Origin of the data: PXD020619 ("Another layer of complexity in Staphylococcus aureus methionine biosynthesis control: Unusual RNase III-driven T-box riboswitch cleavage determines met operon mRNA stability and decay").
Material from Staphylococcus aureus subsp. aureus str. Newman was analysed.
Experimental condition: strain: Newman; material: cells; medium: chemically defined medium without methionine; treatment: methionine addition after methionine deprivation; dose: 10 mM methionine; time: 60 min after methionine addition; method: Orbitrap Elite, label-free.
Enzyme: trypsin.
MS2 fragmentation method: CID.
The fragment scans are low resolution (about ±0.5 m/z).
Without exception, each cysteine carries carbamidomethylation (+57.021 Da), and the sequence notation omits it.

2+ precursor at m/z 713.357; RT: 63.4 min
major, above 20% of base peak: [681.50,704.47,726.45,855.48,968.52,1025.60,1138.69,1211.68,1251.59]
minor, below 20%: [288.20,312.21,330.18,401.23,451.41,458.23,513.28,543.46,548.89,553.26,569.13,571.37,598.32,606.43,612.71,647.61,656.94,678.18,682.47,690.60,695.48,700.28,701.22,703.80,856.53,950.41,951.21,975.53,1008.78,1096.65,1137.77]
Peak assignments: 288.20: y(2) +IR | 451.41: y(3) +Y | 598.32: y(4) +M[Oxidation] | 726.45: y(5) +Q | 855.48: y(6) +E | 968.52: y(7) +I | 1025.60: y(8) +G | 513.28: y(8)^2 | 1096.65: y(9) +A | 548.89: y(9)^2 | 1211.68: y(10) +D | 606.43: y(10)^2 | 656.94: y(11)^2 +T | 330.18: b(3) +ITD | 401.23: b(4) +A | 458.23: b(5) +G | 571.37: b(6) +I | 700.28: b(7) +E | 975.53: b(9) +QM[Oxidation] | 1138.69: b(10) +Y | 1251.59: b(11) +I | 312.21: b(3)-H2O | 704.47: precursor-H2O^2 | 701.22: b(7) iso1 | 856.53: y(6) iso1
Sequences that fit: {"ITDAGIEQM[Oxidation]YIR": "confident, 99%"}
Mods: oxidation on M9 | Formula: C61H100N16O21S | Calculated monoisotopic mass: 1424.6970 Da | Bonds covered: 11 of 11 | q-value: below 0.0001 | Observed mass: 1424.699 Da | Order not fixed by the main ion series: none